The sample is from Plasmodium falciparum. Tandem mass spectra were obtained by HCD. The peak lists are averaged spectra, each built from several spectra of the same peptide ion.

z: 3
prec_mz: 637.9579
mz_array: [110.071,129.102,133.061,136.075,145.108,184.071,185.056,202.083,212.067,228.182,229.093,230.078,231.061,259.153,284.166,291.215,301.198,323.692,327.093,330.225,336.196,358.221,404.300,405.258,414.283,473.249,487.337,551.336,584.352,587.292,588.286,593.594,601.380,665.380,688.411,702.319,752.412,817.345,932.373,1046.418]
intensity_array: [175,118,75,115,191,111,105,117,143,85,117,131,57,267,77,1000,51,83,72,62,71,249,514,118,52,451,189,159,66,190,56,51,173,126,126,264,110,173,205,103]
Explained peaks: 145.11 [intact tag], 184.07 [internal NS-H2O], 202.08 [internal NS], 229.09 [internal NN], 230.08 [internal DN], 231.06 [internal DD], 259.15 [b_1], 291.22 [y_1], 330.23 [a_2], 358.22 [b_2], 404.30 [y_2], 473.25 [b_3], 487.34 [y_3-CH4SO], 551.34 [y_3], 587.29 [b_4], 588.29 [b_4+i], 601.38 [y_4-CH4SO], 665.38 [y_4], 688.41 [y_5-CH4SO], 702.32 [b_5], 752.41 [y_5], 817.35 [b_6], 932.37 [b_7], 1046.42 [b_8]
Sequence: [+144.1021]-NVDNDDDNNSNM[+15.9949]LK[+144.1021]
Reliability: 99%
Runners-up: none close
Modified residues: an iTRAQ 4-plex tag on the N-terminus, oxidation on M12 and an iTRAQ 4-plex tag on K14 | Elemental formula: C69[13C]6H122N22[15N]2O32S | Calculated mass: 1910.8520 Da | Share of listed intensity explained: 78% | Cleavages seen: 13 of 13 | Order not shown by the fragments: none